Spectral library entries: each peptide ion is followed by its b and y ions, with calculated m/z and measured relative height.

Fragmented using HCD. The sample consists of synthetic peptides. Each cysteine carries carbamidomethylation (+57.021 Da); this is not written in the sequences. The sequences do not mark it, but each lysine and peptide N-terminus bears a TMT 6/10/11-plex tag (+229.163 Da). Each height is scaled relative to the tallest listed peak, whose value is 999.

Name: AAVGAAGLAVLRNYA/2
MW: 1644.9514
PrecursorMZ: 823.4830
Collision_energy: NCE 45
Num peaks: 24
253.118 40 y2
301.207 999 b1
367.161 20 y3
372.244 859 b2
471.313 280 b3
523.262 70 y4
528.334 320 b4
599.371 330 b5
636.346 40 y5
640.406 20 b12++
670.409 190 b6
727.430 729 b7
735.415 60 y6
806.452 30 y7
840.514 250 b8
911.551 190 b9
976.557 50 y9
1010.620 30 b10
1047.595 50 y10
1118.632 20 y11
1123.704 20 b11
1175.653 120 y12
1274.722 70 y13
1345.759 70 y14

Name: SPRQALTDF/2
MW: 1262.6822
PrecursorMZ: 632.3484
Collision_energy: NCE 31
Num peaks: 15
166.086 30 y1
281.113 50 y2
317.202 60 b1
349.711 30 b4++
382.161 20 y3
385.230 20 b5++
441.772 60 b6++
492.295 70 b7++
549.809 999 b8++
570.356 20 b3
769.452 20 b5
882.536 30 b6
947.495 110 y8
983.584 10 b7
1098.610 20 b8

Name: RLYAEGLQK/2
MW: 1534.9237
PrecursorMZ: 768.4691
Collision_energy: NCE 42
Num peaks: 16
376.276 999 y1
386.271 809 b1
499.355 130 b2
504.334 450 y2
617.418 280 y3
662.419 130 b3
674.440 609 y4
733.456 140 b4
803.482 240 y5
862.498 509 b5
874.520 250 y6
919.520 120 b6
1032.604 150 b7
1037.583 220 y7
1150.667 220 y8
1160.662 160 b8

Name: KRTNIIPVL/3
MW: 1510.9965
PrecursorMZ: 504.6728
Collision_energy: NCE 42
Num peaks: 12
132.102 180 y1
231.170 50 y2
328.223 70 y3
372.268 30 b2++
422.792 20 b3++
479.814 929 b4++
536.356 999 b5++
592.898 450 b6++
641.424 110 b7++
690.958 20 b8++
958.620 10 b4
1071.704 20 b5

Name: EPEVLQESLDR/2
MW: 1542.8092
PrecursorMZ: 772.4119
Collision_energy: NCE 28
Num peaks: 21
175.119 450 y1
290.146 20 y2
359.213 999 b1
403.230 10 y3
456.266 10 b2
490.262 200 y4
585.308 90 b3
593.309 70 y10++
619.305 30 y5
684.377 110 b4
747.363 50 y6
797.461 120 b5
860.447 60 y7
925.519 60 b6
959.516 70 y8
1054.562 120 b7
1088.558 10 y9
1141.594 30 b8
1185.611 589 y10
1254.678 10 b9
1369.705 210 b10

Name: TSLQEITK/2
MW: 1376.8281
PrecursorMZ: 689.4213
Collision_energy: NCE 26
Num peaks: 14
331.218 749 b1
376.276 769 y1
418.250 440 b2
477.323 999 y2
531.334 769 b3
590.407 919 y3
659.393 719 b4
719.450 769 y4
788.435 859 b5
847.509 719 y5
901.519 699 b6
960.593 400 y6
1002.567 390 b7
1047.625 799 y7

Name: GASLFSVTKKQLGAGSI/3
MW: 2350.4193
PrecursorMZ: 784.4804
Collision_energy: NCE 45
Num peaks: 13
120.081 240 imm(F)
132.102 80 y1
219.134 90 y2
287.192 529 b1
358.229 539 b2
445.261 999 b3
558.345 879 b4
675.413 130 b9++
705.413 559 b5
792.445 529 b6
891.514 210 b7
992.561 150 b8
1002.615 110 y8